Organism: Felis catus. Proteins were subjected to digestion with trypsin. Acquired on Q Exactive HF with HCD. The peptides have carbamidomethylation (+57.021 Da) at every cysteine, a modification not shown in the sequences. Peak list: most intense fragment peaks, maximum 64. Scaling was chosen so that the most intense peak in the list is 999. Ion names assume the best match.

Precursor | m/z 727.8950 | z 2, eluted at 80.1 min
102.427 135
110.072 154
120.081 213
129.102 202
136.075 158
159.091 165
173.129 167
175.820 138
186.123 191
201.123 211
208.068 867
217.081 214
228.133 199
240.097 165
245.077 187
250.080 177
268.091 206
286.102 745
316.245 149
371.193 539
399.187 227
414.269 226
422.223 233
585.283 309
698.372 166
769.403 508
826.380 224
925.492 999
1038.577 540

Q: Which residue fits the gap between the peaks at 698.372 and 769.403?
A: The spacing of 71.031 matches alanine (A), whose residue mass is 71.037.

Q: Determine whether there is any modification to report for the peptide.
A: No.

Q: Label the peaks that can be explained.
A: {"y4": 422.223, "y5": 585.283, "y6": 698.372, "y7": 769.403, "y9": 925.492, "y10": 1038.577, "b2": 217.081, "y1-H2O": 129.102, "b3-H2O": 286.102, "b4-H2O": 399.187, "int. SI-CO": 173.129, "int. SI": 201.123, "int. GVA": 228.133, "immonium Y": 136.075}

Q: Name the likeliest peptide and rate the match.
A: ESSIIGVALYSSTK, probability 0.99

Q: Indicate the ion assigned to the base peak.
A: Peak m/z 925.492 -> y9: the last 9 residues (GVALYSSTK), charge 1+.

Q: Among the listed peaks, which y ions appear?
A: y4, y5, y6, y7, y9 and y10.

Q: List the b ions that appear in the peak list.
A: b2.

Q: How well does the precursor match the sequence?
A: Calc. m/z 727.8905, error +6.2 ppm.